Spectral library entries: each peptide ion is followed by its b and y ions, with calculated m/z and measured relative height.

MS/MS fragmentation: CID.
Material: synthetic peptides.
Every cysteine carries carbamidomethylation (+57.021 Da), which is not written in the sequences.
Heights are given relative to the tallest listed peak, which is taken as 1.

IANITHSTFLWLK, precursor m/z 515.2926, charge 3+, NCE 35
147.113 <0.01> [y1]
185.128 <0.09> [b2]
260.197 <0.01> [y2]
299.171 <0.02> [b3]
325.685 <0.01> [b6++]
353.718 <0.01> [y5++]
369.201 <0.01> [b7++]
404.242 <0.01> [y6++]
412.255 <0.02> [b4]
419.725 <0.02> [b8++]
446.276 <0.02> [y3]
447.758 <0.01> [y7++]
493.259 <0.01> [b9++]
549.801 <0.01> [b10++]
559.360 <0.02> [y4]
566.811 <0.13> [y9++]
623.353 <0.05> [y10++]
642.840 <0.02> [b11++]
650.362 <0.02> [b6]
680.375 <1.00> [y11++]
699.382 <0.01> [b12++]
706.429 <0.03> [y5]
715.893 <0.45> [y12++]
737.394 <0.01> [b7]
807.476 <0.01> [y6]
838.442 <0.01> [b8]
894.508 <0.01> [y7]
985.510 <0.01> [b9]
1031.567 <0.01> [y8]
1098.594 <0.01> [b10]
1132.615 <0.01> [y9]
1284.674 <0.01> [b11]

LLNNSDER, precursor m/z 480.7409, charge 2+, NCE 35
175.119 <0.06> [y1]
227.175 <0.25> [b2]
253.614 <0.01> [y4++]
304.162 <0.12> [y2]
310.635 <0.01> [y5++]
341.218 <0.06> [b3]
367.657 <0.07> [y6++]
419.188 <0.06> [y3]
424.199 <0.09> [y7++]
455.261 <0.05> [b4]
506.221 <0.09> [y4]
542.293 <0.02> [b5]
620.263 <0.15> [y5]
657.320 <0.09> [b6]
734.306 <1.00> [y6]
786.363 <0.04> [b7]
847.390 <0.04> [y7]

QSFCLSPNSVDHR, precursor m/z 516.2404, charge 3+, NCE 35
156.593 <0.02> [y2++]
175.119 <0.01> [y1]
214.106 <0.01> [y3++]
216.098 <0.01> [b2]
263.640 <0.01> [y4++]
307.156 <0.02> [y5++]
312.178 <0.10> [y2]
363.166 <0.06> [b3]
364.178 <0.03> [y6++]
412.704 <0.54> [y7++]
427.205 <0.07> [y3]
456.220 <1.00> [y8++]
512.762 <0.01> [y9++]
523.197 <0.01> [b4]
526.273 <0.03> [y4]
592.777 <0.31> [y10++]
613.305 <0.05> [y5]
636.281 <0.01> [b5]
666.312 <0.13> [y11++]
686.801 <0.01> [b12++]
709.828 <0.04> [y12++]
723.313 <0.02> [b6]
727.348 <0.03> [y6]
820.366 <0.01> [b7]
824.401 <0.09> [y7]
911.433 <0.01> [y8]
934.409 <0.01> [b8]
1021.441 <0.01> [b9]
1024.517 <0.01> [y9]
1235.536 <0.01> [b11]

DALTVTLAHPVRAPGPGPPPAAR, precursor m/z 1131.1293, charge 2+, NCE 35
401.203 <0.01> [b4]
414.246 <0.01> [y4]
494.272 <0.01> [y11++]
500.271 <0.01> [b5]
511.299 <0.01> [y5]
572.323 <0.01> [y12++]
601.319 <0.01> [b6]
608.352 <0.04> [y6]
665.373 <0.01> [y7]
670.383 <0.02> [y14++]
673.383 <0.01> [b13++]
714.403 <0.01> [b7]
721.909 <0.02> [b14++]
738.913 <0.05> [y15++]
750.420 <0.01> [b15++]
762.426 <0.03> [y8]
774.431 <0.02> [y16++]
785.440 <0.02> [b8]
798.946 <0.01> [b16++]
819.447 <0.01> [y9]
827.457 <0.01> [b17++]
830.973 <0.01> [y17++]
875.984 <0.01> [b18++]
881.497 <0.03> [y18++]
916.500 <0.14> [y10]
922.499 <0.05> [b9]
924.510 <0.01> [b19++]
931.031 <0.02> [y19++]
973.036 <0.01> [b20++]
981.555 <0.02> [y20++]
987.537 <0.09> [y11]
1008.555 <0.02> [b21++]
1019.552 <0.01> [b10]
1038.097 <0.02> [y21++]
1044.073 <0.03> [b22++]
1073.616 <1.00> [y22++]
1118.620 <0.01> [b11]
1143.638 <0.01> [y12]
1242.707 <0.01> [y13]
1274.722 <0.05> [b12]
1339.759 <0.04> [y14]
1345.759 <0.05> [b13]
1442.811 <0.01> [b14]
1476.818 <0.01> [y15]
1499.833 <0.02> [b15]
1547.855 <0.01> [y16]
1596.886 <0.01> [b16]
1653.907 <0.03> [b17]
1660.939 <0.01> [y17]
1750.960 <0.01> [b18]
1761.987 <0.01> [y18]
1848.013 <0.01> [b19]
1861.056 <0.01> [y19]
1945.065 <0.01> [b20]
1962.103 <0.01> [y20]

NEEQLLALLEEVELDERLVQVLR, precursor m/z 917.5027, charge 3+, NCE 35
373.135 <0.11> [b3]
501.194 <0.08> [b4]
506.817 <0.02> [y8++]
515.330 <0.03> [y4]
564.330 <0.05> [y9++]
614.278 <0.17> [b5]
614.398 <0.17> [y5]
685.394 <0.05> [y11++]
727.362 <0.17> [b6]
727.482 <0.17> [y6]
734.928 <0.05> [y12++]
798.399 <0.11> [b7]
799.449 <0.15> [y13++]
863.970 <0.33> [y14++]
883.584 <0.09> [y7]
911.483 <0.03> [b8]
977.054 <0.31> [y16++]
1012.513 <1.00> [b17++]
1012.573 <1.00> [y17++]
1012.626 <1.00> [y8]
1024.567 <0.05> [b9]
1069.055 <0.93> [b18++]
1069.115 <0.93> [y18++]
1125.657 <0.65> [y19++]
1153.610 <0.04> [b10]
1189.686 <0.48> [y20++]
1254.208 <0.69> [y21++]
1288.695 <0.01> [b22++]
1369.780 <0.01> [y11]
1381.721 <0.04> [b12]

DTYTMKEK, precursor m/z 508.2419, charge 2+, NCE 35
147.113 <0.05> [y1]
217.082 <0.13> [b2]
268.149 <0.02> [y4++]
276.155 <0.10> [y2]
318.673 <0.03> [y5++]
380.145 <0.06> [b3]
400.205 <0.40> [y6++]
404.250 <0.13> [y3]
435.189 <0.14> [b7++]
450.728 <1.00> [y7++]
481.193 <0.39> [b4]
535.291 <0.16> [y4]
612.233 <0.06> [b5]
636.339 <0.72> [y5]
740.328 <0.12> [b6]
799.402 <0.46> [y6]
869.371 <0.26> [b7]
900.450 <0.01> [y7]

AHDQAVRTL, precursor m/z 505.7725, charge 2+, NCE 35
209.103 <0.38> [b2]
233.150 <0.02> [y2]
280.182 <0.01> [y5++]
311.651 <0.01> [b6++]
324.130 <0.15> [b3]
389.251 <0.42> [y3]
389.701 <0.42> [b7++]
401.725 <0.01> [y7++]
440.225 <0.16> [b8++]
452.189 <0.06> [b4]
470.254 <0.37> [y8++]
488.319 <1.00> [y4]
523.226 <0.08> [b5]
559.356 <0.16> [y5]
622.294 <0.13> [b6]
687.415 <0.23> [y6]
778.395 <0.03> [b7]
802.442 <0.73> [y7]
879.443 <0.01> [b8]

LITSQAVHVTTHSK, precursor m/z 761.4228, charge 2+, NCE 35
227.175 <0.02> [b2]
234.145 <0.03> [y2]
328.223 <0.03> [b3]
371.204 <0.07> [y3]
405.217 <0.01> [y7++]
415.255 <0.01> [b4]
472.251 <0.12> [y4]
475.277 <0.01> [b9++]
490.270 <0.01> [y9++]
543.314 <0.04> [b5]
554.299 <0.03> [y10++]
573.299 <0.42> [y5]
576.325 <0.02> [b11++]
597.815 <0.22> [y11++]
614.351 <0.12> [b6]
644.854 <0.12> [b12++]
648.339 <1.00> [y12++]
672.367 <0.29> [y6]
688.370 <0.32> [b13++]
704.881 <0.11> [y13++]
713.419 <0.12> [b7]
809.426 <0.86> [y7]
850.478 <0.25> [b8]
908.495 <0.45> [y8]
949.547 <0.37> [b9]
979.532 <0.44> [y9]
1050.594 <0.15> [b10]
1107.591 <0.12> [y10]
1151.642 <0.10> [b11]
1194.623 <0.14> [y11]
1288.701 <0.10> [b12]
1295.670 <0.22> [y12]
1375.733 <0.01> [b13]
1408.754 <0.01> [y13]

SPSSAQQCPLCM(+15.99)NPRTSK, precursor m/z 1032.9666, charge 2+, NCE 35
335.193 <0.02> [y3]
359.156 <0.01> [b4]
430.193 <0.05> [b5]
491.294 <0.02> [y4]
558.252 <0.16> [b6]
588.346 <0.50> [y5]
610.300 <0.03> [y10++]
686.310 <0.16> [b7]
690.315 <0.03> [y11++]
702.389 <0.26> [y6]
754.344 <0.02> [y12++]
818.374 <0.09> [y13++]
846.341 <0.18> [b8]
849.425 <0.14> [y7]
853.892 <0.18> [y14++]
865.874 <0.23> [b15++]
897.408 <0.38> [y15++]
916.398 <0.09> [b16++]
940.924 <0.74> [y16++]
943.394 <0.06> [b9]
959.914 <0.11> [b17++]
989.451 <0.28> [y17++]
1009.455 <0.40> [y8]
1056.478 <0.10> [b10]
1122.539 <0.06> [y9]
1216.509 <0.08> [b11]
1219.592 <1.00> [y10]
1363.544 <0.08> [b12]
1379.623 <0.51> [y11]
1477.587 <0.16> [b13]
1507.681 <0.19> [y12]
1635.740 <0.05> [y13]
1706.777 <0.02> [y14]
1730.741 <0.03> [b15]
1793.809 <0.02> [y15]
1918.820 <0.01> [b17]

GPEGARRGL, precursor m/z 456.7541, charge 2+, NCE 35
155.081 <0.07> [b2]
189.123 <0.01> [y2]
251.166 <0.01> [y4++]
284.124 <0.07> [b3]
286.685 <0.01> [y5++]
315.196 <1.00> [y6++]
341.146 <0.04> [b4]
345.224 <0.09> [y3]
362.696 <0.25> [b7++]
379.717 <0.07> [y7++]
412.183 <0.02> [b5]
428.243 <0.07> [y8++]
501.326 <0.01> [y4]
568.284 <0.04> [b6]
572.363 <0.01> [y5]
629.384 <0.03> [y6]
724.385 <0.01> [b7]
758.427 <0.01> [y7]
781.406 <0.01> [b8]